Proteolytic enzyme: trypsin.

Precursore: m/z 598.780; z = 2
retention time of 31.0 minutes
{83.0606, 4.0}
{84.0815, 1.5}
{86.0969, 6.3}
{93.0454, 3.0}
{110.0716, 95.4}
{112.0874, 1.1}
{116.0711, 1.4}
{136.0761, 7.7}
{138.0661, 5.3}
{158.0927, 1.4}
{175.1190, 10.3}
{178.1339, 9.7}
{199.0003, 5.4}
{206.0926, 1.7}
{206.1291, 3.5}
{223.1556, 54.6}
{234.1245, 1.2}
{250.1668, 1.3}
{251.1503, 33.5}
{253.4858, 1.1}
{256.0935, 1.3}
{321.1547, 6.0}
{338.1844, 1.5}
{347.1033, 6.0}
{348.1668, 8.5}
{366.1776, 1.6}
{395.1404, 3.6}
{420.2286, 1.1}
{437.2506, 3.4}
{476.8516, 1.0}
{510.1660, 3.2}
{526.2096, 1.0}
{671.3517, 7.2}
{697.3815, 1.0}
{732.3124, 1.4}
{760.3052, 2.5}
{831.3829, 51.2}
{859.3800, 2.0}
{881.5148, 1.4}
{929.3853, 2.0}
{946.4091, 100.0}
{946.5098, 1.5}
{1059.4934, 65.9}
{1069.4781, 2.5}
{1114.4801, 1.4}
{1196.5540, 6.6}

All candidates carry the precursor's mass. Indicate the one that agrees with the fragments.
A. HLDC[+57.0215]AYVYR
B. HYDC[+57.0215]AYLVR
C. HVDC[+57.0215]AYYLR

Choice A (HLDC[+57.0215]AYVYR). For the b and y ions, the match counts are 12 for A, 2 for B and 2 for C.

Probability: 0.99
Identified fragments:
y1+ 175.1190
y2+ 338.1844
y3+ 437.2506
y5+ 671.3517
y6+ 831.3829
y7+ 946.4091
y8+ 1059.4934
b2+ 251.1503
b3+ 366.1776
b4+ 526.2096
b6+ 760.3052
b7+ 859.3800
y1-NH3+ 158.0927
y2-NH3+ 321.1547
y3-NH3+ 420.2286
y7-NH3+ 929.3853
b3-H2O+ 348.1668
a2+ 223.1556
a6+ 732.3124
prec+ 1196.5540
int. DC[+57.0215]A 347.1033
int. C[+57.0215]AY 395.1404
int. DC[+57.0215]AY 510.1660
immonium L/I 86.0969
immonium H 110.0716
immonium R-NH3 112.0874
immonium Y 136.0761